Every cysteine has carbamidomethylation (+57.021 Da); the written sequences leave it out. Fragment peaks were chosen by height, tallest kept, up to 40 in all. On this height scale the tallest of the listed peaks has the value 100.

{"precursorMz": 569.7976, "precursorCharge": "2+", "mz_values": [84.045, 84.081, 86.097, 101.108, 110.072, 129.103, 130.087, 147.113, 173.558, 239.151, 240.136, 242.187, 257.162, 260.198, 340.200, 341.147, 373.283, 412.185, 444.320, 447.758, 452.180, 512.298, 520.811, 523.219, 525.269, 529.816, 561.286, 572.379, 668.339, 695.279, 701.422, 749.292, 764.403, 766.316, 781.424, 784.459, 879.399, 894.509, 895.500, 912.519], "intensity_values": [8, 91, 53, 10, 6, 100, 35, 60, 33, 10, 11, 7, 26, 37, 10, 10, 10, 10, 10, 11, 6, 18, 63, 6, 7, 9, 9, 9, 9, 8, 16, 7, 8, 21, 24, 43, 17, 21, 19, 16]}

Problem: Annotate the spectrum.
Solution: y1 (147.113), y2 (260.198), y3 (373.283), y4 (444.320), y5 (572.379), y6 (701.422), b2 (257.162), b5 (695.279), b6 (766.316), b7 (879.399), y1-H2O (129.103), y1-NH3 (130.087), y2-H2O (242.187), y7-H3PO4 (784.459), y8-H3PO4 (912.519), b2-H2O (239.151), b2-NH3 (240.136), b3-H3PO4 (340.200), b6-H3PO4 (668.339), b6-NH3 (749.292), b7-H3PO4 (781.424), b8-H3PO4 (894.509), b8-H3PO4++ (447.758), a1 (101.108), prec-H3PO4++ (520.811), prec-NH3++ (561.286), immonium E-H2O (84.045), immonium K-NH3 (84.081), immonium L/I (86.097), b8-H3PO4 M+1 (895.500)

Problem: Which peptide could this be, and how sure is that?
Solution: KQT[+79.9663]EQALLK
Confidence: very strong, 99%